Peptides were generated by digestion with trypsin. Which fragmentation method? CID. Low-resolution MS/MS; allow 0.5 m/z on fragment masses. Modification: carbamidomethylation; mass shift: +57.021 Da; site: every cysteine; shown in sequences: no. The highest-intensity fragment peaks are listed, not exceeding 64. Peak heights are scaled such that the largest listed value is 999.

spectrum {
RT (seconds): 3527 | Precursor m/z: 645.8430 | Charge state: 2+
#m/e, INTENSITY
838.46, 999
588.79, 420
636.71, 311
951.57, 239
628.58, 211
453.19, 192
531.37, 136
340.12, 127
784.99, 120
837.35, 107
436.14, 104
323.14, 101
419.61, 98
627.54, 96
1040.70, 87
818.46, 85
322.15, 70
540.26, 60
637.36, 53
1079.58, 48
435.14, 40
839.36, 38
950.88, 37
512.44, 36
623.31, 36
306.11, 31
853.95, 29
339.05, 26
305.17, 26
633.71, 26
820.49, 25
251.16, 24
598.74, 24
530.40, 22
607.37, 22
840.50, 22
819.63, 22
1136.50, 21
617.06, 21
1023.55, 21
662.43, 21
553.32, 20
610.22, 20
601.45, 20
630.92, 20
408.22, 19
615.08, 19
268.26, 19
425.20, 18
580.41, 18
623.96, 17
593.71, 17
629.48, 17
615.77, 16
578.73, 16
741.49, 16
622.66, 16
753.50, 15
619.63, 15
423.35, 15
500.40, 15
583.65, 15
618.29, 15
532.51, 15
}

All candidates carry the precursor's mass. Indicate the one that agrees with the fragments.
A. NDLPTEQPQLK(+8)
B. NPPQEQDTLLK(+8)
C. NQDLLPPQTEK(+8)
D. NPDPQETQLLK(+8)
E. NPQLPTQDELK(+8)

Candidate E.

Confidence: 0.99
Peak assignments:
268.26 → y2
838.46 → y7
419.61 → y7²⁺
951.57 → y8
1079.58 → y9
540.26 → y9²⁺
588.79 → y10²⁺
340.12 → b3
453.19 → b4
1023.55 → b9
1136.50 → b10
251.16 → y2-NH3
820.49 → y7-H2O
531.37 → y9-H2O²⁺
322.15 → b3-H2O
323.14 → b3-NH3
435.14 → b4-H2O
436.14 → b4-NH3
636.71 → prec-H2O²⁺
839.36 → y7 M+1